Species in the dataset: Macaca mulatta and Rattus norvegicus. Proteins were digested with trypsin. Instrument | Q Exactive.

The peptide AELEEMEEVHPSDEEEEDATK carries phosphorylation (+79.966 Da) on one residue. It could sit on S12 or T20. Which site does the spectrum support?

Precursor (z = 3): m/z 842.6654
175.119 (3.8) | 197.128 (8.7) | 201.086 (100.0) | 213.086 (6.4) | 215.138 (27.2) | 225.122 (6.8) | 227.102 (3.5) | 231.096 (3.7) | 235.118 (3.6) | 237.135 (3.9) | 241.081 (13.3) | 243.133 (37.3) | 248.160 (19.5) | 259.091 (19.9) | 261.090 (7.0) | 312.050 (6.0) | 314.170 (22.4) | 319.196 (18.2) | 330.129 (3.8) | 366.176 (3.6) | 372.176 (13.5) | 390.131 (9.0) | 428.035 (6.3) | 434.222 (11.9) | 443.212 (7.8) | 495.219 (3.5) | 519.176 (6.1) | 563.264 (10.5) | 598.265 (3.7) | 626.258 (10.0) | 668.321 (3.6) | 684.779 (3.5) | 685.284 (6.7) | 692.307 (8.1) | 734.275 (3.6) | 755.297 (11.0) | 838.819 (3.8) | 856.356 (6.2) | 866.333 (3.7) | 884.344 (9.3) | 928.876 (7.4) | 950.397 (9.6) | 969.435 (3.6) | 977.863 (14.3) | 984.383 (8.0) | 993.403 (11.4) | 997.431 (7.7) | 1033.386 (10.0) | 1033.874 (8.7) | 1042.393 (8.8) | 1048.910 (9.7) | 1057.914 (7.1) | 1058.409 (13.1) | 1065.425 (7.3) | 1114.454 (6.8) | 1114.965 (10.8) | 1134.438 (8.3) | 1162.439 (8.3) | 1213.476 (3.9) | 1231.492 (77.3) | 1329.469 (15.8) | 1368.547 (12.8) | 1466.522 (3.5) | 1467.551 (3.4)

S12, not T20, is consistent with y2 at 248.160, y3 at 319.196 and y4 at 434.222. The answer is S12, corresponding to AELEEMEEVHPS(+79.97)DEEEEDATK.

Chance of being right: 0.99
Fragment assignments: 201.086 -> b2 | 215.138 -> internal EL-CO | 225.122 -> internal EL-H2O | 231.096 -> internal EE-CO | 235.118 -> internal HP | 237.135 -> internal VH | 241.081 -> internal EE-H2O | 243.133 -> internal EL | 248.160 -> y2 | 259.091 -> internal EE | 261.090 -> internal EM | 314.170 -> b3 | 319.196 -> y3 | 366.176 -> internal EVH | 372.176 -> internal ELE | 390.131 -> internal EEM | 434.222 -> y4 | 443.212 -> b4 | 495.219 -> internal EEVH | 519.176 -> internal EEME | 563.264 -> y5 | 684.779 -> y12-H3PO4++ | 685.284 -> b6-H2O | 692.307 -> y6 | 838.819 -> y14-H2O++ | 928.876 -> y16-H3PO4++ | 950.397 -> y8 | 977.863 -> y16++ | 993.403 -> y17-H3PO4++ | 1033.386 -> y17-H2O++ | 1033.874 -> y17-NH3++ | 1042.393 -> y17++ | 1057.914 -> y18-H3PO4++ | 1058.409 -> y18-H3PO4++ isotope | 1065.425 -> y9 | 1114.454 -> y19-H3PO4++ | 1114.965 -> y19-H3PO4++ isotope | 1134.438 -> y10-H3PO4 | 1231.492 -> y11-H3PO4 | 1329.469 -> y11 | 1368.547 -> y12-H3PO4 | 1466.522 -> y12